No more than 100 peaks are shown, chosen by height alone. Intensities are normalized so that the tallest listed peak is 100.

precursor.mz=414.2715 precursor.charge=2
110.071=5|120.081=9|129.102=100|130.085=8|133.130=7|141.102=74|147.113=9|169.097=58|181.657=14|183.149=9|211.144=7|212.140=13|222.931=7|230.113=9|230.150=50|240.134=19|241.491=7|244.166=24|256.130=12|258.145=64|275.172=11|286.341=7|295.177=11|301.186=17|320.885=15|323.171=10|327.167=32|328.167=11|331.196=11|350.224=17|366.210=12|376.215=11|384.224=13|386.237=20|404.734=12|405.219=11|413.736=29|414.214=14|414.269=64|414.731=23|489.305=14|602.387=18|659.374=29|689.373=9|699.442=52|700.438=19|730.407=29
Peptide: KPLLTQK
How sure: 0.99
Lower-ranked matches: n/a
Elemental formula: C38H70N10O10; Monoisotopic mass: 826.5276 Da; Mass error: +1.0 ppm; Share of listed intensity explained: 36%; Neutral mass: 826.528 Da
Labelled peaks: 129.102 y(1)-H2O, 130.085 y(1)-NH3, 147.113 y(1), 258.145 y(2)-NH3, 275.172 y(2), 350.224 y(6)(2+), 376.215 y(3), 414.269 prec(2+), 489.305 y(4), 602.387 y(5), 699.442 y(6)

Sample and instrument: This sample is of Arabidopsis thaliana origin. Peptides were generated by digestion with trypsin. Data acquired on LTQ Orbitrap.